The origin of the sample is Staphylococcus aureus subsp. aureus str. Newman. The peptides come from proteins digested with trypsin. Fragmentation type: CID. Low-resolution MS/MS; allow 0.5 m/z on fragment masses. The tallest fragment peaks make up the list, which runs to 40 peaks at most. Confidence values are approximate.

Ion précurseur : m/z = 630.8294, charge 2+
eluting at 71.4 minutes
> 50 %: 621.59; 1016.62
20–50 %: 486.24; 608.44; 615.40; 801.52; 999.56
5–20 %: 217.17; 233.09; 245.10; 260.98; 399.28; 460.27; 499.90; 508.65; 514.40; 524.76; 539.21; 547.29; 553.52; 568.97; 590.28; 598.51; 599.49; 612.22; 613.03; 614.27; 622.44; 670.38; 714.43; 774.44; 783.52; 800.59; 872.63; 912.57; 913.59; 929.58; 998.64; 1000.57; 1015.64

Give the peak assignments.
399.28 y3
514.40 y4
615.40 y5
714.43 y6
801.52 y7
872.63 y8
929.58 y9
1016.62 y10
245.10 b2
460.27 b5
547.29 b6
783.52 y7-H2O
912.57 y9-NH3
998.64 y10-H2O
999.56 y10-NH3
499.90 y10-H2O++
217.17 a2
621.59 parent-H2O++
913.59 y9-NH3 isotope
1000.57 y10-NH3 isotope

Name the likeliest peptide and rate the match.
{"MISGASVTDLTR[Label:13C(6)15N(4)]": "99%"}